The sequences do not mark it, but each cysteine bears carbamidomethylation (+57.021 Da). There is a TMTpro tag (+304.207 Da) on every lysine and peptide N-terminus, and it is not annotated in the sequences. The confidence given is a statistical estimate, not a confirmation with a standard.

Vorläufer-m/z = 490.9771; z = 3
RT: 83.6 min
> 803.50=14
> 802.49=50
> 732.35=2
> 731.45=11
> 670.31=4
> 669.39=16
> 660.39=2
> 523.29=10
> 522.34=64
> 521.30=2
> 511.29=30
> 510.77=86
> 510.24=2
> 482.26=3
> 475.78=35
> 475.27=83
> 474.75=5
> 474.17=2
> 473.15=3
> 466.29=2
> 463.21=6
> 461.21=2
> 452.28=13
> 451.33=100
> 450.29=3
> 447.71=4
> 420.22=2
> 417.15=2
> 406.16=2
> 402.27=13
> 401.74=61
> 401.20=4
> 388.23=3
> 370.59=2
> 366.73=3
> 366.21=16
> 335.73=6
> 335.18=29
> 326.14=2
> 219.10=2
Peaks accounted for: 335.18 y3 2+ | 366.21 b4 2+ | 401.74 b5 2+ | 451.33 y1 | 452.28 y1 iso1 | 475.27 b6 2+ | 510.77 b7 2+ | 522.34 y2 | 523.29 y2 iso1 | 660.39 b3 | 669.39 y3 | 670.31 y3 iso1 | 731.45 b4 | 732.35 b4 iso1 | 802.49 b5 | 803.50 b5 iso1
Best candidate: IIEAAFAK, 0.99
Mods: only the fixed ones
Chemical formula: C57[13C]14H117N11[15N]4O17
Theoretical neutral mass: 1469.9103 Da
Bonds covered: 5 of 7
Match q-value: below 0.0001

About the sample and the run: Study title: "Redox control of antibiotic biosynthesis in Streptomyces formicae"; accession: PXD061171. Organism: Streptomyces formicae. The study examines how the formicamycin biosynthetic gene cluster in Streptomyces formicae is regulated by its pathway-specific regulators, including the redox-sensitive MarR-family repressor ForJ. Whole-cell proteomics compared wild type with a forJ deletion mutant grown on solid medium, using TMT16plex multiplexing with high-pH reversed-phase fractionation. Proteolysis: trypsin. MS instrument: Orbitrap Eclipse | fragmentation: CID. MS2 resolution: low (0.5 m/z tolerance).